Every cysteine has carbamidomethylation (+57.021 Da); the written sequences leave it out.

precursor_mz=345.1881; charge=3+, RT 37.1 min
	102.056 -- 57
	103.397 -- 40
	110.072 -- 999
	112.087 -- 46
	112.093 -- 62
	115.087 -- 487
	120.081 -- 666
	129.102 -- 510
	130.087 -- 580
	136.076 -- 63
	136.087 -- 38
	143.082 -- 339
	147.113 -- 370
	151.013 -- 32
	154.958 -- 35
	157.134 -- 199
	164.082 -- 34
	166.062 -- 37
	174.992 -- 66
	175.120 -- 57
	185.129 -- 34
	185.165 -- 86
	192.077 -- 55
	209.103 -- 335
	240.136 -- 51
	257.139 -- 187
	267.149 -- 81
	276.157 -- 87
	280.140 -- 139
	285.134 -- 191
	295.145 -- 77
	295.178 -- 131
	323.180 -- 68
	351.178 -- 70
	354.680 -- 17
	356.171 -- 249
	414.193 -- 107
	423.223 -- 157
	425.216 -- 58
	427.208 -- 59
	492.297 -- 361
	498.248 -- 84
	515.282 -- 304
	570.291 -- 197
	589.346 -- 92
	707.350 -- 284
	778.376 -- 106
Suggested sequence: IAAAHFFEK
Assignment confidence: almost certain
Other possibilities: none close
Mods: none
Calculated mass: 1032.5393 Da
Matched intensity: 78%
Backbone bonds with an ion: 7 of 8
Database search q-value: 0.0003
From protein: DNA polymerase III (TPE_2215, S6A8Z5)
Residues: 174-182
Residues the ladder does not order: I1-A2
Explained peaks:
110.072,immonium H
120.081,immonium F
130.087,y1-NH3+
129.102,y1-H2O+
115.087,int. AA-CO
147.113,y1+
143.082,int. AA
209.103,int. AH
707.350,y5+
356.171,int. AHF
157.134,a2+
570.291,y4+
285.134,int. HF
257.139,int. HF-CO
423.223,y3+
280.140,int. AAH
778.376,y6+
276.157,y2+
267.149,int. FF-CO
295.145,int. FF
351.178,int. AAAH
427.208,int. AAHF
425.216,y7++
102.056,immonium E
185.129,b2+

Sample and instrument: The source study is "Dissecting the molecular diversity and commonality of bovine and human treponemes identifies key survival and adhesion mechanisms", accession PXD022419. The sample: organism: Treponema pedis; material: cell pellet. Protease used: trypsin. MS/MS acquired on Q Exactive.